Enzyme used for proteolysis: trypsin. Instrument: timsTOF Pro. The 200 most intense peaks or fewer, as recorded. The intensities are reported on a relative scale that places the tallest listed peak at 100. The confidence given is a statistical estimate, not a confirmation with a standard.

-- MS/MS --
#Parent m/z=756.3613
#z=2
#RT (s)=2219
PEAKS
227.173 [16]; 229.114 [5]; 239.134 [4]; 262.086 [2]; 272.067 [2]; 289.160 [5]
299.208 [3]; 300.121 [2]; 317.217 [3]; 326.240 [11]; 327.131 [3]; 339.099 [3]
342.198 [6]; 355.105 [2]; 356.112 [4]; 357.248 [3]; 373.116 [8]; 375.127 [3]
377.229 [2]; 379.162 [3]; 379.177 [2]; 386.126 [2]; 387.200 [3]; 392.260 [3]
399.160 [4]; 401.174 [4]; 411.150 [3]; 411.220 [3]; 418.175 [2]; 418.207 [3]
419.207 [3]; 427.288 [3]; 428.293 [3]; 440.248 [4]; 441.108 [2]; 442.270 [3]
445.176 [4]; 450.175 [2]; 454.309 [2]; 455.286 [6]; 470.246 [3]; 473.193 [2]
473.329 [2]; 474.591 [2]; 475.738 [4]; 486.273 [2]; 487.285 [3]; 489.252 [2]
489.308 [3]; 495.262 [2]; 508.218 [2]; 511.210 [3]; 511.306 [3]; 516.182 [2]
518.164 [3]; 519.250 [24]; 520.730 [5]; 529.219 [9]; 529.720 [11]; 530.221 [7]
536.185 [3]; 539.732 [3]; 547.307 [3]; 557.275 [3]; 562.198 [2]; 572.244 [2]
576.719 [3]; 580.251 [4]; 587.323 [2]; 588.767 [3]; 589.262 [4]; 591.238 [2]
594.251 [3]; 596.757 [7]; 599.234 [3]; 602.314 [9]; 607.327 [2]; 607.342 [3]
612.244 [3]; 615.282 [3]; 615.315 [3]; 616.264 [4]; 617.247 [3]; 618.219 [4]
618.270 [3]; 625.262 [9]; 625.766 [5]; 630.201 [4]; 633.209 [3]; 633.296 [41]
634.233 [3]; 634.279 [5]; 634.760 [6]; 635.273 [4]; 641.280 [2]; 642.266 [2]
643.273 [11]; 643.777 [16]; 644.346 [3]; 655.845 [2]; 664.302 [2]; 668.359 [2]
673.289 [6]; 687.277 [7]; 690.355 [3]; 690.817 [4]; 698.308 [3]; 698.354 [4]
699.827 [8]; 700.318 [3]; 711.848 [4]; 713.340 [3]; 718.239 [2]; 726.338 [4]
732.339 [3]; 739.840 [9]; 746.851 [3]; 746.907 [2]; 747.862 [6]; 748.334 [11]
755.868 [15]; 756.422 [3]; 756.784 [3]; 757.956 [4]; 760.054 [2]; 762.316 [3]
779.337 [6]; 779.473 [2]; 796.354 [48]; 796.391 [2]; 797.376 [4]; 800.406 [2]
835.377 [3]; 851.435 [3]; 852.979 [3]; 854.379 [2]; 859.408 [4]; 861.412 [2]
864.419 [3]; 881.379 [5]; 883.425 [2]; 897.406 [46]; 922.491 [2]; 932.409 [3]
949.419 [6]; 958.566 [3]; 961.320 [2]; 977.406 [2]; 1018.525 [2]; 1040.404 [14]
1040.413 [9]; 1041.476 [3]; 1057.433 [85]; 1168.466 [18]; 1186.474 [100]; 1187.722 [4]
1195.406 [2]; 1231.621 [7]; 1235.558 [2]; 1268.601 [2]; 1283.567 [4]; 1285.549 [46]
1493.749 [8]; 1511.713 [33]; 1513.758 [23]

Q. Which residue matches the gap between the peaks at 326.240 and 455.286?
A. The two peaks differ by 129.046; this matches glutamate (E), residue mass 129.043.

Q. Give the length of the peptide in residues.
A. 12 amino acid residues.

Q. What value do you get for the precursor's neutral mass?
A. It comes to 1510.708 Da, via (m/z − 1.00728) × 2.

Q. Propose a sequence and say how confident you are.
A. LLVEC(cam)TYNTENR (0.99)

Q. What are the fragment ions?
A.
mz,ion
227.17,b2
262.09,internal C(cam)T
289.16,y2
326.24,b3
379.16,internal TYN
401.17,y3-17
418.21,y3
427.29,a4
455.29,b4
519.25,y4
529.22,y8^2
529.72,y8^2 13C
530.22,y8^2 13C2
587.32,a5
615.28,y5-18
615.32,b5
616.26,y5-17
633.30,y5
634.28,y10-18^2
634.76,y10-17^2
643.27,y10^2
643.78,y10^2 13C
690.82,y11-18^2
698.35,b6-18
699.83,y11^2
747.86,precursor-17^2
779.34,y6-17
796.35,y6
861.41,b7-18
897.41,y7
1040.41,y8-17
1057.43,y8
1168.47,y9-18
1186.47,y9
1285.55,y10
1511.71,precursor